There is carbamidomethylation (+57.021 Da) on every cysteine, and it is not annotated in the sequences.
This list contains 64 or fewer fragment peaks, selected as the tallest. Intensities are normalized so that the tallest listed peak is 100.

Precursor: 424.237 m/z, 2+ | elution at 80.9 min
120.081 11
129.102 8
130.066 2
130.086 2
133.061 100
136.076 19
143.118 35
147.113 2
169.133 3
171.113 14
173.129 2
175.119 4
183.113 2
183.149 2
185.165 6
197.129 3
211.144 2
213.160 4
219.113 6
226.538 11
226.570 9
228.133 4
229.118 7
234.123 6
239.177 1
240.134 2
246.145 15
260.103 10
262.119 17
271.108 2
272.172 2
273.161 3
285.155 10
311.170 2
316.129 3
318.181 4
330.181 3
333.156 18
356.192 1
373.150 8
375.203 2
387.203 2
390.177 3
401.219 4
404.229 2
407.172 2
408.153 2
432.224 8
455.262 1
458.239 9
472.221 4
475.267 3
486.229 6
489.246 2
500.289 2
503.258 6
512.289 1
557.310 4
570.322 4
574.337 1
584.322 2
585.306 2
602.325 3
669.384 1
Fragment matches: 133.061 = y1 +N; 246.145 = y2 +I; 171.113 = b2 +GL; 285.155 = b3 +N; 432.224 = b4 +F; 503.258 = b5 +A; 602.325 = b6 +V; 228.133 = y2-H2O; 229.118 = y2-NH3; 584.322 = b6-H2O; 585.306 = b6-NH3; 143.118 = a2; 404.229 = a4; 475.267 = a5; 574.337 = a6; 185.165 = int VI-CO; 213.160 = int VI; 219.113 = int FA; 234.123 = int NF-CO; 262.119 = int NF; 318.181 = int FAV; 333.156 = int NFA; 375.203 = int LNF; 120.081 = Imm-F
What it could be:
  GLNFAVIN (0.98)
Mods: none
Share of listed intensity explained: 65%
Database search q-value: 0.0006
From protein: Transketolase (Ferpe_1960, H9UER5)
Position in protein: 528-535
Peptide ends: one end was not made by the enzyme

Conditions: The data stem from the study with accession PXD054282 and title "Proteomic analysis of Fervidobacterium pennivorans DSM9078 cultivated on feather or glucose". Sample origin: Fervidobacterium pennivorans DSM 9078. Recorded for this sample: strain: DSM 9078; genome: CP003260. The enzyme used for digestion was trypsin. Data acquired on Orbitrap Exploris 480.